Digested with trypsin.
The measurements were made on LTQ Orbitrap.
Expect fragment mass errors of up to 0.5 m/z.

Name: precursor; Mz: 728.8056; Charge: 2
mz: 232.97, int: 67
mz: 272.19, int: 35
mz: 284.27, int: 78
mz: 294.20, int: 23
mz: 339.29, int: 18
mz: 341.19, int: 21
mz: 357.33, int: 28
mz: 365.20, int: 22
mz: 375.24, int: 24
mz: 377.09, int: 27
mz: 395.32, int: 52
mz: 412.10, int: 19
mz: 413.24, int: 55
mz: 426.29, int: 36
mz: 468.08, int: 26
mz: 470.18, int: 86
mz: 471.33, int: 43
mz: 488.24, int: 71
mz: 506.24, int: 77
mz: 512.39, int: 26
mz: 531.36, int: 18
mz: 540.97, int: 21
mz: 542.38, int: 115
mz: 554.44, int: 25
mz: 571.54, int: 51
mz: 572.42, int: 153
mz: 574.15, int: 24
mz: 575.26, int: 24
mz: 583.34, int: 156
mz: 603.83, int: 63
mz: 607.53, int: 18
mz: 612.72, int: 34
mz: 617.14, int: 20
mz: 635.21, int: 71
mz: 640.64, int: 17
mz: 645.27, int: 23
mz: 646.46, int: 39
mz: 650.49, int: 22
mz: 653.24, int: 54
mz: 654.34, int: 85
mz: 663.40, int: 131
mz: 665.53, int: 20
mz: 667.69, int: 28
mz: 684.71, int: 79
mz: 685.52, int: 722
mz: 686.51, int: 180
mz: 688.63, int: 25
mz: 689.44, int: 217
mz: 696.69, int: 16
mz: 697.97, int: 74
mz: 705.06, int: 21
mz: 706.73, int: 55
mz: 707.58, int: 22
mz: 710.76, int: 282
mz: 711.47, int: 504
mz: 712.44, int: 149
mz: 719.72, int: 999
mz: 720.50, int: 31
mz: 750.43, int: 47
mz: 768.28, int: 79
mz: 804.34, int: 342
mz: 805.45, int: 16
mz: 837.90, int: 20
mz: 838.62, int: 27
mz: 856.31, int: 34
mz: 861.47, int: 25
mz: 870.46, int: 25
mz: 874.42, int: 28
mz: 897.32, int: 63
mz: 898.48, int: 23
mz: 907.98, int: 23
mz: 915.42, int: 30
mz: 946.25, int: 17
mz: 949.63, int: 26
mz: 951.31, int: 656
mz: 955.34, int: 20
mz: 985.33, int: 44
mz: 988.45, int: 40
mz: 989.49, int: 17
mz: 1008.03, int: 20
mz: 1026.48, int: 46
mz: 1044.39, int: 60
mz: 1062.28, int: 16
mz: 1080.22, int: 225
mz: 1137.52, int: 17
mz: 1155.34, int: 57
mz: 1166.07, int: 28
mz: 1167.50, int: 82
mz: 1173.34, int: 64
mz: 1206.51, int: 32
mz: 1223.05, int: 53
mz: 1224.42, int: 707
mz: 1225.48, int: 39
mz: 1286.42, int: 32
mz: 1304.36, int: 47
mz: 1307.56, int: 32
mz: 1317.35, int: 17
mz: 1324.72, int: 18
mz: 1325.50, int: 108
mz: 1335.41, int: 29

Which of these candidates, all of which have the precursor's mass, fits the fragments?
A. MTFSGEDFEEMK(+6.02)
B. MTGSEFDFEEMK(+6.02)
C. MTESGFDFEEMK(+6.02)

B: MTGSEFDFEEMK(+6.02). Matching b and y ions: 16 for A, 22 for B and 19 for C.

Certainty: very strong, 99%
Explained peaks: 719.72: precursor-18(2+), 1224.42: y10, 951.31: y7, 804.34: y6, 1080.22: y8, 689.44: y5, 663.40: y11(2+), 542.38: y4, 1325.50: y11, 654.34: y11-18(2+), 1167.50: y9, 768.28: b7, 284.27: y2, 506.24: b5, 635.21: b6-18, 488.24: b5-18, 232.97: b2, 1173.34: b10, 897.32: b8-18, 1044.39: b9, 1155.34: b10-18, 413.24: y3, 653.24: b6, 1304.36: b11, 1026.48: b9-18, 1225.48: y10 iso1, 272.19: b3-18, 1286.42: b11-18, 1206.51: y10-18, 1307.56: y11-18, 915.42: b8, 377.09: b4, 898.48: b8-18 iso1, 805.45: y6 iso1